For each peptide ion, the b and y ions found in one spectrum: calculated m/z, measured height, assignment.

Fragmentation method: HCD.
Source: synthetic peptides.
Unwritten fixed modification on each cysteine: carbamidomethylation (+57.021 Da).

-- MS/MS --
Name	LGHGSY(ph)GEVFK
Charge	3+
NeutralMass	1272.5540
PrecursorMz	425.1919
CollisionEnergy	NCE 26
│ peak_mz │ Intensity │ ion │
│ 147.1128 │ 240 │ y1 │
│ 197.1284 │ 10 │ y3++ │
│ 290.1605 │ 10 │ y5++ │
│ 294.1812 │ 290 │ y2 │
│ 308.1717 │ 30 │ b3 │
│ 348.1311 │ 30 │ b6++ │
│ 365.1932 │ 30 │ b4 │
│ 376.6418 │ 10 │ b7++ │
│ 393.2496 │ 150 │ y3 │
│ 441.1631 │ 80 │ b8++ │
│ 452.2252 │ 60 │ b5 │
│ 455.1913 │ 30 │ y7++ │
│ 483.7021 │ 10 │ y8++ │
│ 522.2922 │ 50 │ y4 │
│ 552.2315 │ 60 │ y9++ │
│ 579.3137 │ 200 │ y5 │
│ 580.7422 │ 999 │ y10++ │
│ 695.2549 │ 40 │ b6 │
│ 752.2763 │ 90 │ b7 │
│ 822.3433 │ 50 │ y6 │
│ 881.3189 │ 220 │ b8 │
│ 909.3754 │ 10 │ y7 │
│ 966.3969 │ 230 │ y8 │
│ 980.3873 │ 80 │ b9 │

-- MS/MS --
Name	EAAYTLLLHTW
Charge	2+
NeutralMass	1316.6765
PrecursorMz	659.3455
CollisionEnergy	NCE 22
│ peak_mz │ Intensity │ ion │
│ 201.0870 │ 330 │ b2 │
│ 205.0972 │ 999 │ y1 │
│ 272.1241 │ 260 │ b3 │
│ 306.1448 │ 300 │ y2 │
│ 435.1874 │ 120 │ b4 │
│ 443.2037 │ 270 │ y3 │
│ 556.2878 │ 220 │ y4 │
│ 557.3006 │ 330 │ b10++ │
│ 669.3719 │ 320 │ y5 │
│ 782.4559 │ 280 │ y6 │
│ 875.4873 │ 280 │ b8 │
│ 883.5036 │ 380 │ y7 │

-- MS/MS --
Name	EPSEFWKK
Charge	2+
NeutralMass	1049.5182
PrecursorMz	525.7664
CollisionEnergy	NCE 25
│ peak_mz │ Intensity │ ion │
│ 147.1128 │ 809 │ y1 │
│ 227.1026 │ 100 │ b2 │
│ 275.2078 │ 579 │ y2 │
│ 369.2027 │ 30 │ y5++ │
│ 412.7187 │ 709 │ y6++ │
│ 461.2451 │ 999 │ y7++ │
│ 608.3555 │ 929 │ y4 │
│ 737.3981 │ 240 │ y5 │
│ 776.3250 │ 50 │ b6 │
│ 824.4301 │ 989 │ y6 │
│ 904.4199 │ 390 │ b7 │
│ 921.4828 │ 40 │ y7 │

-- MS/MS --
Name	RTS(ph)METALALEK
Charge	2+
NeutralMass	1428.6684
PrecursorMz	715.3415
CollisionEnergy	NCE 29
│ peak_mz │ Intensity │ ion │
│ 147.1128 │ 869 │ y1 │
│ 276.1554 │ 819 │ y2 │
│ 389.2395 │ 460 │ y3 │
│ 460.2766 │ 370 │ y4 │
│ 485.7068 │ 210 │ b8++ │
│ 521.2254 │ 250 │ b9++ │
│ 573.3607 │ 260 │ y5 │
│ 857.3223 │ 430 │ b7 │
│ 970.4064 │ 589 │ b8 │
│ 1005.5285 │ 300 │ y9 │
│ 1041.4435 │ 999 │ b9 │
│ 1154.5276 │ 490 │ b10 │
│ 1283.5702 │ 500 │ b11 │

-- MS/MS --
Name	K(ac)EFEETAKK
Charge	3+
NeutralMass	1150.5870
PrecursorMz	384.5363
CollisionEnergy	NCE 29
│ peak_mz │ Intensity │ ion │
│ 147.1128 │ 519 │ y1 │
│ 173.6261 │ 40 │ y3++ │
│ 224.1499 │ 340 │ y4++ │
│ 275.2078 │ 519 │ y2 │
│ 300.1554 │ 999 │ b2 │
│ 346.2449 │ 569 │ y3 │
│ 353.1925 │ 80 │ y6++ │
│ 426.7267 │ 380 │ y7++ │
│ 447.2238 │ 899 │ b3 │
│ 447.2926 │ 819 │ y4 │
│ 491.2480 │ 90 │ y8++ │
│ 576.2664 │ 320 │ b4 │
│ 705.3777 │ 400 │ y6 │
│ 852.4462 │ 30 │ y7 │

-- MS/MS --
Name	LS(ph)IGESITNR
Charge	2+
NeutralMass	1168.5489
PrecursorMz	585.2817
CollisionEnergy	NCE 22
│ peak_mz │ Intensity │ ion │
│ 175.1190 │ 60 │ y1 │
│ 281.0897 │ 360 │ b2 │
│ 289.1619 │ 100 │ y2 │
│ 388.6985 │ 40 │ y7++ │
│ 390.2096 │ 360 │ y3 │
│ 394.1738 │ 60 │ b3 │
│ 445.2405 │ 150 │ y8++ │
│ 451.1952 │ 60 │ b4 │
│ 503.2936 │ 180 │ y4 │
│ 580.2378 │ 120 │ b5 │
│ 590.3256 │ 769 │ y5 │
│ 719.3682 │ 240 │ y6 │
│ 776.3897 │ 999 │ y7 │
│ 889.4738 │ 509 │ y8 │
│ 1056.4722 │ 140 │ y9 │

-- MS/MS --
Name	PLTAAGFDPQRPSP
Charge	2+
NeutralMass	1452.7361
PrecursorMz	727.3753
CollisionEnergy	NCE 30
│ peak_mz │ Intensity │ ion │
│ 116.0706 │ 50 │ y1 │
│ 203.1026 │ 20 │ y2 │
│ 211.1441 │ 390 │ b2 │
│ 300.1554 │ 110 │ y3 │
│ 312.1918 │ 290 │ b3 │
│ 383.2289 │ 190 │ b4 │
│ 454.2660 │ 190 │ b5 │
│ 456.2565 │ 40 │ y4 │
│ 511.2875 │ 50 │ b6 │
│ 584.3151 │ 90 │ y5 │
│ 669.8437 │ 70 │ b13++ │
│ 678.8489 │ 40 │ y13++ │
│ 681.3679 │ 999 │ y6 │
│ 773.3828 │ 150 │ b8 │
│ 796.3948 │ 210 │ y7 │
│ 870.4356 │ 40 │ b9 │
│ 943.4632 │ 130 │ y8 │
│ 1000.4847 │ 619 │ y9 │
│ 1071.5217 │ 350 │ y10 │
│ 1142.5588 │ 260 │ y11 │
│ 1154.5953 │ 100 │ b11 │
│ 1243.6066 │ 440 │ y12 │
│ 1356.6907 │ 50 │ y13 │

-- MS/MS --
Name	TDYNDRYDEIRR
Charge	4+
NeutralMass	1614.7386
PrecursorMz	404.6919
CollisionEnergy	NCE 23
│ peak_mz │ Intensity │ ion │
│ 175.1190 │ 20 │ y1 │
│ 217.0819 │ 50 │ b2 │
│ 222.6557 │ 120 │ y3++ │
│ 287.1770 │ 80 │ y4++ │
│ 336.5175 │ 30 │ y7+++ │
│ 374.8599 │ 10 │ y8+++ │
│ 412.8742 │ 70 │ y9+++ │
│ 467.2286 │ 889 │ y10+++ │
│ 505.5709 │ 999 │ y11+++ │
│ 618.8076 │ 10 │ y9++ │

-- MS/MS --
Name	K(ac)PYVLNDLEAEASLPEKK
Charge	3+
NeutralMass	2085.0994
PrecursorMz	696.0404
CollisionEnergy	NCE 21
│ peak_mz │ Intensity │ ion │
│ 147.1128 │ 160 │ y1 │
│ 268.1656 │ 350 │ b2 │
│ 275.2078 │ 579 │ y2 │
│ 386.7318 │ 170 │ y7++ │
│ 431.2289 │ 200 │ b3 │
│ 436.7292 │ 120 │ b7++ │
│ 451.2531 │ 120 │ y8++ │
│ 486.7717 │ 420 │ y9++ │
│ 493.2713 │ 250 │ b8++ │
│ 501.3031 │ 719 │ y4 │
│ 530.2973 │ 280 │ b4 │
│ 551.2930 │ 180 │ y10++ │
│ 557.7926 │ 739 │ b9++ │
│ 593.3112 │ 539 │ b10++ │
│ 607.8350 │ 190 │ y11++ │
│ 614.3872 │ 210 │ y5 │
│ 643.3813 │ 190 │ b5 │
│ 657.8325 │ 500 │ b11++ │
│ 665.3484 │ 30 │ y12++ │
│ 693.3510 │ 300 │ b12++ │
│ 701.4192 │ 739 │ y6 │
│ 722.3699 │ 150 │ y13++ │
│ 736.8670 │ 160 │ b13++ │
│ 757.4243 │ 50 │ b6 │
│ 772.4564 │ 739 │ y7 │
│ 778.9119 │ 619 │ y14++ │
│ 828.4462 │ 260 │ y15++ │
│ 872.4512 │ 799 │ b7 │
│ 901.4989 │ 440 │ y8 │
│ 909.9778 │ 999 │ y16++ │
│ 958.5042 │ 839 │ y17++ │
│ 972.5360 │ 529 │ y9 │
│ 985.5353 │ 400 │ b8 │
│ 1101.5786 │ 290 │ y10 │
│ 1114.5779 │ 460 │ b9 │
│ 1185.6150 │ 130 │ b10 │
│ 1314.6576 │ 40 │ b11 │
│ 1585.8108 │ 30 │ b14 │

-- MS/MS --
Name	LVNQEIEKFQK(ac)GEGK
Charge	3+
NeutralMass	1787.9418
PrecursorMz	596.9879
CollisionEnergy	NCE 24
│ peak_mz │ Intensity │ ion │
│ 204.1343 │ 20 │ y2 │
│ 213.1598 │ 110 │ b2 │
│ 327.2027 │ 20 │ b3 │
│ 390.1983 │ 10 │ y4 │
│ 482.2665 │ 20 │ y8++ │
│ 546.7878 │ 20 │ y9++ │
│ 560.3038 │ 20 │ y5 │
│ 584.3038 │ 10 │ b5 │
│ 603.3299 │ 80 │ y10++ │
│ 667.8512 │ 130 │ y11++ │
│ 688.3624 │ 10 │ y6 │
│ 731.8804 │ 80 │ y12++ │
│ 788.9019 │ 999 │ y13++ │
│ 835.4308 │ 20 │ y7 │
│ 838.4361 │ 130 │ y14++ │